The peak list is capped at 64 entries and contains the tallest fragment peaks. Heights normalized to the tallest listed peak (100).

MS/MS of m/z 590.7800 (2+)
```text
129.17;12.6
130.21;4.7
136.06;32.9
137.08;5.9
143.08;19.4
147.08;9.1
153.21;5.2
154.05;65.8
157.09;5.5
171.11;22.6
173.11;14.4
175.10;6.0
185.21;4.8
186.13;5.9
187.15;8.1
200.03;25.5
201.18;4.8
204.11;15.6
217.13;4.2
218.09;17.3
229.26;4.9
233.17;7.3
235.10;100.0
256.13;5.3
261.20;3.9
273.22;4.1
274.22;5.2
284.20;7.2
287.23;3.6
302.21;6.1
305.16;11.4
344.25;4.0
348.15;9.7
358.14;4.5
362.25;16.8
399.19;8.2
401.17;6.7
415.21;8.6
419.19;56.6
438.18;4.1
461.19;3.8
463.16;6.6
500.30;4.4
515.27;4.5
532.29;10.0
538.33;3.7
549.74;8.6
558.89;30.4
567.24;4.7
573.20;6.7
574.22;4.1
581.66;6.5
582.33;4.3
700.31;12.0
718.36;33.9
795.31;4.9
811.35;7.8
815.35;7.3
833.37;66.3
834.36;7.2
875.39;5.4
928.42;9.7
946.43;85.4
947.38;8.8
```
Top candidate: SM[Oxidation]IDEGIGGTGK, probability 99%
Modifications: oxidation on M2
Elemental formula: C47H81N13O20S
Calculated monoisotopic mass: 1179.5442 Da
Mass error: +1.1 ppm
Intensity explained: 56%
Backbone bonds with an ion: 9 of 11
Neutral mass: 1179.545 Da
Order taken from the database: S1-M2, E5-G6
Explained peaks: 147.08 [y1] | 204.11 [y2] | 305.16 [y3] | 362.25 [y4] | 419.19 [y5] | 532.29 [y6] | 718.36 [y8] | 833.37 [y9] | 946.43 [y10] | 235.10 [b2] | 348.15 [b3] | 463.16 [b4] | 129.17 [y1-H2O] | 186.13 [y2-H2O] | 187.15 [y2-NH3] | 287.23 [y3-H2O] | 344.25 [y4-H2O] | 401.17 [y5-H2O] | 515.27 [y6-NH3] | 700.31 [y8-H2O] | 815.35 [y9-H2O] | 928.42 [y10-H2O] | 217.13 [b2-H2O] | 834.36 [y9 M+1] | 947.38 [y10 M+1]

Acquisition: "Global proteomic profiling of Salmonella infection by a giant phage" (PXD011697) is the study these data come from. The sample under study is from Salmonella phage SPN3US. Conditions of this sample: material: cells; medium: M9CA medium with glucose. Peptides were generated by digestion with trypsin. Recorded on Orbitrap Fusion Lumos. Fragment masses are of low resolution, good to about 0.5 m/z.